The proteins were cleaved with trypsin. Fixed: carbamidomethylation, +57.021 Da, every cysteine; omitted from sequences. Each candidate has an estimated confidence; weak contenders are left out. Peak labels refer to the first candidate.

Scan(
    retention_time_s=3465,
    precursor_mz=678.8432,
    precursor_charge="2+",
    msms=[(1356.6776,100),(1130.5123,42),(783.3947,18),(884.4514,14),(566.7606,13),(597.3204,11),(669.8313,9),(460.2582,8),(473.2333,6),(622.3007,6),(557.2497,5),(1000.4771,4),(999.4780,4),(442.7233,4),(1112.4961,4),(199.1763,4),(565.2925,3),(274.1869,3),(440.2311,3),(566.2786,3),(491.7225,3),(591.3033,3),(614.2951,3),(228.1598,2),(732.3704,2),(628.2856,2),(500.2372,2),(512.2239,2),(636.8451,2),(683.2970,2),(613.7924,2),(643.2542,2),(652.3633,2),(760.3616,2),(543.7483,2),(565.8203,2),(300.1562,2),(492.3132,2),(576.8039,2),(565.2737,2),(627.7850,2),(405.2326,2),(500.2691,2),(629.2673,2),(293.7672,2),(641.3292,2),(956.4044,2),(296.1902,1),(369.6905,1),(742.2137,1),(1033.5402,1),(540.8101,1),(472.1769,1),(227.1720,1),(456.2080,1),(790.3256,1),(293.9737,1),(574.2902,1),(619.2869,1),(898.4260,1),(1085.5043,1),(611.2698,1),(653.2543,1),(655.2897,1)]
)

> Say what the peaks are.
274.1869 (y2 +VR), 460.2582 (y3 +W), 597.3204 (y4 +H), 783.3947 (y5 +W), 884.4514 (y6 +T), 442.7233 (y6²⁺), 999.4780 (y7 +D), 500.2372 (y7²⁺), 1130.5123 (y8 +M), 622.3007 (y9²⁺ +I), 227.1720 (b2 +LI), 473.2333 (b4 +MD), 574.2902 (b5 +T), 760.3616 (b6 +W), 491.7225 (y7-NH3²⁺), 1112.4961 (y8-H2O), 557.2497 (y8-NH3²⁺), 613.7924 (y9-NH3²⁺), 199.1763 (a2), 732.3704 (a6), 669.8313 (precursor-H2O²⁺), 1356.6776 (precursor), 611.2698 (int(TWHW)), 614.2951 (y9-NH3²⁺ M+1), 1000.4771 (y7 M+1)

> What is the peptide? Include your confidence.
LIMDTWHWVR
Confidence in the match: firm
Other candidates: -

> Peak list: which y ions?
y2, y3, y4, y5, y6, y7, y8 and y9.